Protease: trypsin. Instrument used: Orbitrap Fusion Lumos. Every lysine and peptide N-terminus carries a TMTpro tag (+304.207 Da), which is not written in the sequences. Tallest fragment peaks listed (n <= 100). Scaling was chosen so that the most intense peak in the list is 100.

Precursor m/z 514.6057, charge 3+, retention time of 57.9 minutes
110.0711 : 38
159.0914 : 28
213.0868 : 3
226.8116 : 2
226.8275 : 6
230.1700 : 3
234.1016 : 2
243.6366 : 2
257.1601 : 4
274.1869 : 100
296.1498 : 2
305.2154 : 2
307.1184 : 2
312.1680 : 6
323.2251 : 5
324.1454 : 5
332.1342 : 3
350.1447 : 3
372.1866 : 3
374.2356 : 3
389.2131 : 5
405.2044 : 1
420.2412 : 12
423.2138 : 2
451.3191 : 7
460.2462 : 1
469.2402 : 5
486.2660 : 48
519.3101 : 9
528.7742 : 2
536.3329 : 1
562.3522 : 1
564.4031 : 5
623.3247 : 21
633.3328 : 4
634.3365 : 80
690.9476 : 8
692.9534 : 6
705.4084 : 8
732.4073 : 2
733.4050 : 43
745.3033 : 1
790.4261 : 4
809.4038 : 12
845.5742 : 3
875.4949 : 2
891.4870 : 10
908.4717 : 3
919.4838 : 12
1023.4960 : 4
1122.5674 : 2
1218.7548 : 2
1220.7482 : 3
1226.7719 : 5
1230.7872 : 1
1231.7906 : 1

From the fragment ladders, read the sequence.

The precursor, m/z 514.6057 with charge state 3+, has neutral mass 1540.795 Da.

The y ladder begins at 19.018 (water plus a proton) and is read from the C-terminus:
y2 274.1869: +255.1691 = a gap, perhaps R + V
y3 389.2131: +115.0262 = D
y4 486.2660: +97.0529 = P
y5 623.3247: +137.0587 = H
y6 809.4038: +186.0791 = W
y7 908.4717: +99.0679 = V
y8 1023.4960: +115.0243 = D
y9 1122.5674: +99.0714 = V
Remaining mass between the last y ion and MH+: 419.24 = D with the terminal +304.21

From a start of one proton (1.007), the b ions read from the N-terminal end:
b1 420.2412: +419.2339 = D with the terminal +304.21
b2 519.3101: +99.0689 = V
b3 634.3365: +115.0264 = D
b4 733.4050: +99.0685 = V
b5 919.4838: +186.0788 = W

Sequence with mass gaps: DVDVWHPD{255.1691}.

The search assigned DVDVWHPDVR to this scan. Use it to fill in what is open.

Gap 255.1691 -> VR (255.170)
The peptide's calculated mass is 1540.796 Da.

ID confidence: 0.99
Annotation:
274.1869 y(2)
389.2131 y(3)
486.2660 y(4)
243.6366 y(4)²⁺
623.3247 y(5)
312.1680 y(5)²⁺
809.4038 y(6)
405.2044 y(6)²⁺
908.4717 y(7)
1023.4960 y(8)
1122.5674 y(9)
420.2412 b(1)
519.3101 b(2)
634.3365 b(3)
733.4050 b(4)
919.4838 b(5)
528.7742 b(6)²⁺
257.1601 y(2)-NH3
372.1866 y(3)-NH3
469.2402 y(4)-NH3
705.4084 a(4)
891.4870 a(5)
213.0868 PD internal
296.1498 WH-CO internal
324.1454 WH internal
350.1447 HPD internal
423.2138 VWH internal
110.0711 imm. H
159.0914 imm. W
305.2154 tag ion